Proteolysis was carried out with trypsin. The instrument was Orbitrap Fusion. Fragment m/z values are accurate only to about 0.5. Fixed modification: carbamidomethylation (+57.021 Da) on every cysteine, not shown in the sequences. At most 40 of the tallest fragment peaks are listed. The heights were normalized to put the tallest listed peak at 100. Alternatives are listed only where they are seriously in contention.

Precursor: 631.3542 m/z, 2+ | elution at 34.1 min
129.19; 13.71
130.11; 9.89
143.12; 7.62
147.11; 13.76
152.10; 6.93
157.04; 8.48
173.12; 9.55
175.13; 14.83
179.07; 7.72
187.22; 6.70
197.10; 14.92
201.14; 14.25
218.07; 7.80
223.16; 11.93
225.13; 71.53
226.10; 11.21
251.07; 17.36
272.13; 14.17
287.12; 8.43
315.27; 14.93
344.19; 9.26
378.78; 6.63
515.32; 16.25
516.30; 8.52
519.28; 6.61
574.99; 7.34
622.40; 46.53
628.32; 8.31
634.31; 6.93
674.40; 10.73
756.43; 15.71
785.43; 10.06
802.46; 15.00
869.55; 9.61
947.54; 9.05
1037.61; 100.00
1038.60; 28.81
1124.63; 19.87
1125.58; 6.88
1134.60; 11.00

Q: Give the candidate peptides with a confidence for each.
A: HSPALQLGVSPR
Match confidence: confident

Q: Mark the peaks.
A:
y1: 175.13
y2: 272.13
y5: 515.32
y6: 628.32
y7: 756.43
y7^2+: 378.78
y8: 869.55
y10: 1037.61
y10^2+: 519.28
y11: 1124.63
b2: 225.13
b6: 634.31
y1-H2O: 157.04
a2: 197.10
p-H2O^2+: 622.40
y10 isotope: 1038.60
y11 isotope: 1125.58

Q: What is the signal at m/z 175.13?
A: The peak at m/z 175.13 is y1: the last residue (R), charge 1+.

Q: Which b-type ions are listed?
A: b2 and b6.

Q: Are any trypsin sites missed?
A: No missed cleavages.

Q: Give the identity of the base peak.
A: The annotation at m/z 1037.61 is y10, which stands for the last 10 residues (PALQLGVSPR), charge 1+.